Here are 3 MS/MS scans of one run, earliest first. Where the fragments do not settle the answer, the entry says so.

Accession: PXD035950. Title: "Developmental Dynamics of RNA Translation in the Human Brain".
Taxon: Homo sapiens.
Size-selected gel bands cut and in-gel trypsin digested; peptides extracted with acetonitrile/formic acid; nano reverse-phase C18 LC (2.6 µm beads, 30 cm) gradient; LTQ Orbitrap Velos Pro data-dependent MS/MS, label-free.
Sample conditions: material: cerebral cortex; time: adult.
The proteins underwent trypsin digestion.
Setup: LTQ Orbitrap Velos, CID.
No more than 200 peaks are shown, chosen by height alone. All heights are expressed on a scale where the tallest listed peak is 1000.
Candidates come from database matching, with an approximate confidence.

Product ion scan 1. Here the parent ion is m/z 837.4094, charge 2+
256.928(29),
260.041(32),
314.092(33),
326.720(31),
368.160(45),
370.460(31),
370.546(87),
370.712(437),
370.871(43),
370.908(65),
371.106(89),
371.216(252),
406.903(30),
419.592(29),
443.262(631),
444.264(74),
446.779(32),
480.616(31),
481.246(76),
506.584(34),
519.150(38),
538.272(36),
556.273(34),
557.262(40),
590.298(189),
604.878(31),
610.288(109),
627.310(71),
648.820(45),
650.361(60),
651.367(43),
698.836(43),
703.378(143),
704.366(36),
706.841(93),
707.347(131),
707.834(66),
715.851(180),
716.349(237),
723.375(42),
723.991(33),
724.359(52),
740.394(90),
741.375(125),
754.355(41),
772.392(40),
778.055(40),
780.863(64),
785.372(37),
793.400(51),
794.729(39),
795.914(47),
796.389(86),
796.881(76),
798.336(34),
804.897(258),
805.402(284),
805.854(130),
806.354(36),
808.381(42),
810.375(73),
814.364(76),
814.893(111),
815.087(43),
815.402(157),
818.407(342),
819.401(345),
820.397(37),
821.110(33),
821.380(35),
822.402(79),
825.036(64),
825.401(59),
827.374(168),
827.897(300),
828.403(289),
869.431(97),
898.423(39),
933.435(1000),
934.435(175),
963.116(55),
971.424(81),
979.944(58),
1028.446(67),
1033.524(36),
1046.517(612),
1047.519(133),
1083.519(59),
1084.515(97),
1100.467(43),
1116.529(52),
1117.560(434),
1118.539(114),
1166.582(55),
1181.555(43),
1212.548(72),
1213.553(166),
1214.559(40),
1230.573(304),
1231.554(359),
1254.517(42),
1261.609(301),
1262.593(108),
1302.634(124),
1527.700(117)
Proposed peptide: LEQ[Deamidated]GQAIDDLM[Oxidation]PAQK (moderate, 75%) / LEQGQAIDDLM[Oxidation]PAQK picked at isotope +1 (very weak, 15%)
A deamidated peptide is hard to tell from a heavier isotope of the unmodified one.
Peak labels (first sequence):
y4 443.26
y4 iso1 444.26
b5 557.26
y5 590.30
b6-H2O 610.29
y6 703.38
y13-NH3++ 707.83
y13++ 716.35
b7-H2O 723.38
b7-NH3 724.36
b7 741.38
y14++ 780.86
prec-CH4SO++ 805.40
y7 818.41
y8-CH4SO 869.43
y8 933.44
y8 iso1 934.44
b9 971.42
y9 1046.52
y9 iso1 1047.52
b10 1084.52
y10 1117.56
b11-H2O 1213.55
b11-H2O iso1 1214.56
b11 1231.55
y12 1302.63
b14 1527.70

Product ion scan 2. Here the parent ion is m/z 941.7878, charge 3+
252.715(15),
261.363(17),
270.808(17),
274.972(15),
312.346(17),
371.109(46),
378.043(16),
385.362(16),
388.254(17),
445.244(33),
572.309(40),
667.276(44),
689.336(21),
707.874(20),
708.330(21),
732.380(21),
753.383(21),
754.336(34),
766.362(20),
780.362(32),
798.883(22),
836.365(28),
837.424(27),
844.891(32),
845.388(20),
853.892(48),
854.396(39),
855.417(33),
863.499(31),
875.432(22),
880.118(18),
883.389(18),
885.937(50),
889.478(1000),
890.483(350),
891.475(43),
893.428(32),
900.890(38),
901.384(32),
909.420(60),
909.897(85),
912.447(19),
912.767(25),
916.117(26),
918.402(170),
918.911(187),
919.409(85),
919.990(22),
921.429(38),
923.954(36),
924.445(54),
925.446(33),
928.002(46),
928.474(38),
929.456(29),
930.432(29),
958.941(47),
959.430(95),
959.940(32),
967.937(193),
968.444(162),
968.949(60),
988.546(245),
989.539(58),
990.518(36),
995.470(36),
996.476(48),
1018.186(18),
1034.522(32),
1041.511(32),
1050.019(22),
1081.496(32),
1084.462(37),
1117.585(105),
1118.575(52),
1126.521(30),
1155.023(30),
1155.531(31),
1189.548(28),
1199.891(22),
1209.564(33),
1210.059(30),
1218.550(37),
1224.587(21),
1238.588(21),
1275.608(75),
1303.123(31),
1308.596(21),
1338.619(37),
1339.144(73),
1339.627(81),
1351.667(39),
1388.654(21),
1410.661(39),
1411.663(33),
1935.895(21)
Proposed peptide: KN[Deamidated]TLNPYYNESFSFEVPFEQIQK (weak, 50%) / KNTLN[Deamidated]PYYNESFSFEVPFEQIQK (weak, 45%)
The peaks do not settle the modification site.
Peak labels (first sequence):
y3 388.25
y7++ 445.24
b5 572.31
int(PYYNE) 667.28
b13++ 780.36
b14-H2O++ 844.89
b14-H2O++ iso1 845.39
b14++ 853.89
b14++ iso1 854.40
y7 889.48
y7 iso1 890.48
b15-H2O++ 909.42
b15-NH3++ 909.90
b15++ 918.40
b15++ iso1 918.91
b15++ iso2 919.41
b16-H2O++ 958.94
b16-NH3++ 959.43
b16-NH3++ iso1 959.94
b16++ 967.94
b16++ iso1 968.44
b16++ iso2 968.95
y8 988.55
b8 995.47
y16++ 996.48
b18-NH3++ 1081.50
y9 1117.59
y18++ 1126.52
b20-H2O++ 1209.56
b20-H2O++ iso1 1210.06
b20++ 1218.55
b10 1238.59
b11-NH3 1308.60
b22++ 1339.14
y22-NH3++ 1339.63
y11 1351.67

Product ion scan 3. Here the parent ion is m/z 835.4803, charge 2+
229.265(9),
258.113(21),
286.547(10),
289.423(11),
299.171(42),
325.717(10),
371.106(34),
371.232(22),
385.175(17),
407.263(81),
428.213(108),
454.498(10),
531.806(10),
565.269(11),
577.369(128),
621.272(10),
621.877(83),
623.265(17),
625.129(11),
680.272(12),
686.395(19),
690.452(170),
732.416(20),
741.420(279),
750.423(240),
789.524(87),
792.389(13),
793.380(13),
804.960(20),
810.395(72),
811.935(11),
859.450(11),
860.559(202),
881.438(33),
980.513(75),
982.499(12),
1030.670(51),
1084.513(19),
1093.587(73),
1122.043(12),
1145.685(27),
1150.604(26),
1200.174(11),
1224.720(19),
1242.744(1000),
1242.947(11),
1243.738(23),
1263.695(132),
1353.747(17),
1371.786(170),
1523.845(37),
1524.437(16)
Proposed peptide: AVQQ[Deamidated]PDGLAVLGIFLK (very strong, 99%)
Chemical formula: C78H128N18O22
Backbone bonds with an ion: 12 of 15
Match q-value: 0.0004
Peak labels:
b3 299.17
y3 407.26
b4 428.21
y5 577.37
y12++ 621.88
b6-NH3 623.27
y13++ 686.40
y6 690.45
y14-H2O++ 741.42
y14++ 750.42
y7 789.52
b8-H2O 792.39
b8-NH3 793.38
b8 810.40
y8 860.56
b9 881.44
b10 980.51
y10 1030.67
b11 1093.59
y11 1145.69
b12 1150.60
y12-H2O 1224.72
y12 1242.74
y12 iso1 1243.74
b13 1263.70
y13 1371.79
b15 1523.85